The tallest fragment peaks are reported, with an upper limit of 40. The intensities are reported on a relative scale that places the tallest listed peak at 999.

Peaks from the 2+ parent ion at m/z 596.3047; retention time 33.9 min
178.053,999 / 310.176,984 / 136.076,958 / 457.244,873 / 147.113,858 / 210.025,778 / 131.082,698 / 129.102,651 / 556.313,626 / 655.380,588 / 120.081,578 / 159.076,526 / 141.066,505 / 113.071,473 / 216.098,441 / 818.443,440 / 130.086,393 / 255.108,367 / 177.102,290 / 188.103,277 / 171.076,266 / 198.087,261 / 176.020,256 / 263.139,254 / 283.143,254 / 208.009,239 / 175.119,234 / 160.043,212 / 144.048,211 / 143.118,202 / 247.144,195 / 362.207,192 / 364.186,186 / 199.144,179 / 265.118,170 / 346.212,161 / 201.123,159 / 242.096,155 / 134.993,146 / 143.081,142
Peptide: GTNTYVVFYK
Probability: 99%
Modifications: none | Theoretical neutral mass: 1190.5972 Da | Precursor error: -2.0 ppm | Share of listed intensity explained: 69% | Precursor neutral mass: 1190.595 Da
Interpreted peaks: [(120.081, "Imm-F"), (129.102, "y1-H2O"), (130.086, "y1-NH3"), (131.082, "a2"), (136.076, "Imm-Y"), (141.066, "b2-H2O"), (147.113, "y1"), (159.076, "b2"), (188.103, "internal TN-CO"), (198.087, "internal TN-H2O"), (199.144, "internal VV"), (216.098, "internal TN"), (247.144, "internal VF"), (255.108, "b3-H2O"), (263.139, "internal YV"), (265.118, "internal TY"), (310.176, "y2"), (346.212, "internal VVF"), (362.207, "internal YVV"), (364.186, "internal TYV"), (457.244, "y3"), (556.313, "y4"), (655.380, "y5"), (818.443, "y6")]

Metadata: Derived from Macrostomum lignano. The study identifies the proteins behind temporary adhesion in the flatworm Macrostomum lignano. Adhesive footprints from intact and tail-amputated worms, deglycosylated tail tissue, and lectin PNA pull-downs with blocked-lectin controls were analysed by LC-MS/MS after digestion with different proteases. Protease used: trypsin. Fragment spectra were generated by HCD and measured on Q Exactive.